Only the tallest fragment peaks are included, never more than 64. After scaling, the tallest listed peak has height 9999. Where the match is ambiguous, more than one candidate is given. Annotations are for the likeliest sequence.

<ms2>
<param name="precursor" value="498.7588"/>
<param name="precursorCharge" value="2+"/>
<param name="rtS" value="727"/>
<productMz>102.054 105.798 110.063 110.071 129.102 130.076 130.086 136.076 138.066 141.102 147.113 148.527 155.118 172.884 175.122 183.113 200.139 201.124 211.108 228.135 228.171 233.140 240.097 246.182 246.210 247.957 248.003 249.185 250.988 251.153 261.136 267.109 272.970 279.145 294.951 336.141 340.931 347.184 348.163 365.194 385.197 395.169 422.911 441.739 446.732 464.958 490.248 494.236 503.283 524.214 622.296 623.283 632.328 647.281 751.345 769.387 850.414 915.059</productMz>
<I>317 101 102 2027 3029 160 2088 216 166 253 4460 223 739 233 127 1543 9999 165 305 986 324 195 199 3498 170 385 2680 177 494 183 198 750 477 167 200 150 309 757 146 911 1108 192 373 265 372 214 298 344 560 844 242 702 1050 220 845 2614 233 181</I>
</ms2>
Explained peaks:
y1+	147.113
y2+	246.182
y4+	503.283
y5+	632.328
y6+	769.387
y6++	385.197
y7++	441.739
b2+	228.135
b3+	365.194
b4+	494.236
b5+	622.296
b6+	751.345
b7+	850.414
y1-H2O+	129.102
y1-NH3+	130.086
y2-H2O+	228.171
b2-NH3+	211.108
b3-H2O+	347.184
b3-NH3+	348.163
a2+	200.139
precursor-NH3++	490.248
IH internal	251.153
HE internal	267.109
HEQ internal	395.169
HEQE internal	524.214
Imm-E	102.054
Imm-H	110.071
Top hit: NIHEQEVK 99%
Modified residues: none; Molecular formula: C42H69N13O15; Calculated monoisotopic mass: 995.5036 Da; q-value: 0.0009

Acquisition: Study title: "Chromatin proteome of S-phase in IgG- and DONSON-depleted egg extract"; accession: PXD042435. Biological source: Xenopus laevis. Conditions of this sample: material: egg extract replicating chromatin; fraction: band 08. Protein cleavage by trypsin. These spectra were measured on Orbitrap Fusion Lumos.